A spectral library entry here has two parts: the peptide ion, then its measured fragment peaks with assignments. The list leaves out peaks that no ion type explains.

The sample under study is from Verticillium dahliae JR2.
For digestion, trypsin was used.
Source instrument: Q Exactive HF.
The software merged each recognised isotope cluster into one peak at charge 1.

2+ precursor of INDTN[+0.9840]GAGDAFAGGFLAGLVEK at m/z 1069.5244
147.1126	5	y1
211.1067	6	b2-NH3
217.0808	6	int(DT)
228.1338	22	b2
230.0763	12	int(ND)
242.1510	3	int(LAG)
244.0920	5	int(N[+0.9840]GA)
258.1449	22	y2-H2O
276.1561	24	y2
313.1137	4	int(NDT-H2O)
331.1236	16	int(NDT)
341.2181	3	int(AGLV)
343.1607	24	b3
345.1399	4	int(TN[+0.9840]GA)
375.2247	27	y3
426.1954	9	b4-H2O
427.1835	10	b4-NH3
444.2064	12	b4
488.3067	13	y4
545.3301	58	y5
559.2292	3	b5
616.2550	5	b6
616.3637	49	y6
670.2689	3	b7-NH3
729.4498	30	y7
876.5158	6	y8
933.5386	25	y9
990.5613	89	y10
1061.6019	100	y11
1208.6716	59	y12
1279.7076	52	y13
1394.7147	18	y14
1451.7498	69	y15
1522.7689	14	y16
1579.7968	14	y17
1677.8153	4	y18-NH3
1694.8394	55	y18
Estimated confidence: 99%

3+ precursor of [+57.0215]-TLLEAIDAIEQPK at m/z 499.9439
129.1021	5	y1-H2O
130.0865	2	y1-NH3
131.0820	12	a1
147.1130	7	y1
157.1343	10	int(AI-CO)
159.0764	6	b1
185.1284	4	int(AI)
187.0708	4	int(DA)
215.1385	4	int(LE-CO)
226.1554	12	y2-H2O
227.1384	2	y2-NH3
229.1181	2	int(ID)
240.0977	5	int(EQ-H2O)
243.1349	8	int(LE)
244.1660	100	y2
254.1496	9	b2-H2O
258.1074	4	int(EQ)
272.1605	49	b2
300.1547	7	int(AID)
307.6789	1	y5^2
314.1712	18	int(LEA)
354.2137	6	y3-H2O
355.1974	13	y3-NH3
367.2336	4	b3-H2O
371.1900	1	int(IEQ)
372.2238	2	y3
385.2456	22	b3
429.1985	5	int(EAID)
483.2590	12	y4-H2O
486.2907	2	a4
496.2775	2	b4-H2O
514.2891	30	b4
567.3134	2	b5-H2O
585.3243	23	b5
614.3503	27	y5
685.3916	12	y6
782.4043	1	y7-H2O
800.4149	23	y7
813.4367	2	b7
Estimated confidence: 85%

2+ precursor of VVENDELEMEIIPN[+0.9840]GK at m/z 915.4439
129.1028	2	y1-H2O
147.1134	2	y1
171.1494	12	a2
199.1440	10	b2
204.1344	12	y2
213.0877	2	int(PN[+0.9840])
226.0827	2	int(EN-H2O)
229.1183	1	int(VE)
243.1342	2	int(EL)
244.0933	2	int(EN)
245.0776	1	int(DE)
270.1082	2	int(PN[+0.9840]G)
301.1509	2	y3-H2O
319.1616	14	y3
328.1884	1	b3
341.1094	5	int(END-H2O)
359.1201	5	int(END)
372.1202	1	int(EME-H2O)
374.1764	2	int(LEM)
390.1324	2	int(EME)
398.2044	20	y4-H2O
416.2143	100	y4
458.1866	2	int(VEND)
488.1631	2	int(ENDE)
503.2175	4	int(ELEM)
529.2985	12	y5
557.2567	2	b5
669.2720	1	b6-NH3
902.4651	5	y8
928.4294	2	b8
1031.4991	6	y9
1059.4489	2	b9
1144.5990	3	y10
1502.6940	1	y13
1631.7412	2	y14
Estimated confidence: 99%

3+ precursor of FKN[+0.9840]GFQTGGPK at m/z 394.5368
84.0450	17	Q-NH3 immonium
84.0815	25	K-NH3 immonium
101.0716	7	Q immonium
120.0811	100	F immonium
129.1025	39	y1-H2O
130.0862	4	y1-NH3
145.0607	4	int(N[+0.9840]G-CO)
147.1132	8	y1
155.0812	1	int(GP)
173.0551	4	int(N[+0.9840]G)
226.1553	11	y2-H2O
244.1660	26	y2
259.1432	2	b2-NH3
276.1703	11	b2
301.1519	2	int(KN[+0.9840]G)
301.1874	16	y3
320.1229	4	int(N[+0.9840]GF)
358.2088	36	y4
387.2010	2	y8-H2O^2
420.2245	6	a4
430.2091	1	b4-H2O
448.2204	14	b4
459.2576	43	y5
567.2938	48	a5
569.3021	5	y6-H2O
570.2905	33	y6-NH3
587.3151	9	y6
595.2858	3	b5
774.3696	1	y8-NH3
889.4077	2	y9-NH3
Estimated confidence: 95%